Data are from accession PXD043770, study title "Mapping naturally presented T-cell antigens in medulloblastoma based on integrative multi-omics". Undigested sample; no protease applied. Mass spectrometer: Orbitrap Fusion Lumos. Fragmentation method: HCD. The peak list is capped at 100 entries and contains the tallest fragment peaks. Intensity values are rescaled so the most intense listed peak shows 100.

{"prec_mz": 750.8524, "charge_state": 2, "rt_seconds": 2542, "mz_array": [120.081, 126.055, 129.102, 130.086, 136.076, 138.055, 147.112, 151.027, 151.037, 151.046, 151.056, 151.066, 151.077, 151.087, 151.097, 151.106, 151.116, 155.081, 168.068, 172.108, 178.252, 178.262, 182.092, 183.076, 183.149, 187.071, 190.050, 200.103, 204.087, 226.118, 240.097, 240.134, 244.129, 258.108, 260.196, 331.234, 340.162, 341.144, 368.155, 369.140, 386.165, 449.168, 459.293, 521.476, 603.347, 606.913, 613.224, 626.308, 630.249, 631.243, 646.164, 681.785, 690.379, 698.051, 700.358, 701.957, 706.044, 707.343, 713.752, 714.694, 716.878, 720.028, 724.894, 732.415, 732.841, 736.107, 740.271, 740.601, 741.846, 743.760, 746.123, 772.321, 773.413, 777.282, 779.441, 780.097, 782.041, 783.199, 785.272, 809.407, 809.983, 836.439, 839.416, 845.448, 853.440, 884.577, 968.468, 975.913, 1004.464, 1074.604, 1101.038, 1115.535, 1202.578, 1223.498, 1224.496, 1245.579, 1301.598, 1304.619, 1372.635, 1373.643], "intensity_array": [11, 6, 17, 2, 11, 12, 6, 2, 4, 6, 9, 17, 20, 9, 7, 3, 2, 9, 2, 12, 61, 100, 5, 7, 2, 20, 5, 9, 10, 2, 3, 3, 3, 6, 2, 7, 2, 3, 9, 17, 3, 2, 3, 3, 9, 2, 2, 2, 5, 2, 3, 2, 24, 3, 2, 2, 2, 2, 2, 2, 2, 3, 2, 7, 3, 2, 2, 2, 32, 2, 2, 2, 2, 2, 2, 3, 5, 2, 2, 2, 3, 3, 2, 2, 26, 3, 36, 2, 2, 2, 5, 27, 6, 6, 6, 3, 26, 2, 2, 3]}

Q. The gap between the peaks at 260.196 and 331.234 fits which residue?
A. The separation is 71.038, consistent with alanine (A) at residue mass 71.037.

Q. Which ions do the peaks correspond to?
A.
y1 +K: 147.112
y2 +I: 260.196
y3 +A: 331.234
y4 +Q: 459.293
y6 +GS: 603.347
y7 +S: 690.379
y8 +Y: 853.440
y9 +D: 968.468
y10 +F: 1115.535
y12 +GE: 1301.598
y13 +A: 1372.635
b2 +QA: 200.103
b4 +GE: 386.165
y1-H2O: 129.102
y1-NH3: 130.086
b2-H2O: 182.092
b2-NH3: 183.076
b3-NH3: 240.097
b4-H2O: 368.155
b4-NH3: 369.140
b6-H2O: 630.249
b12-H2O: 1223.498
a2: 172.108
precursor-H2O^2: 741.846
int. AGE: 258.108
int. GEFD: 449.168
imm(F): 120.081
imm(Y): 136.076
b12-H2O M+1: 1224.496
y13 M+1: 1373.643

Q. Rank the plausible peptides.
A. QAGEFDYSGSQAIK - firm, 99%

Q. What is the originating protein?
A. Multifunctional protein CAD (CAD, P27708), residues 408 to 421.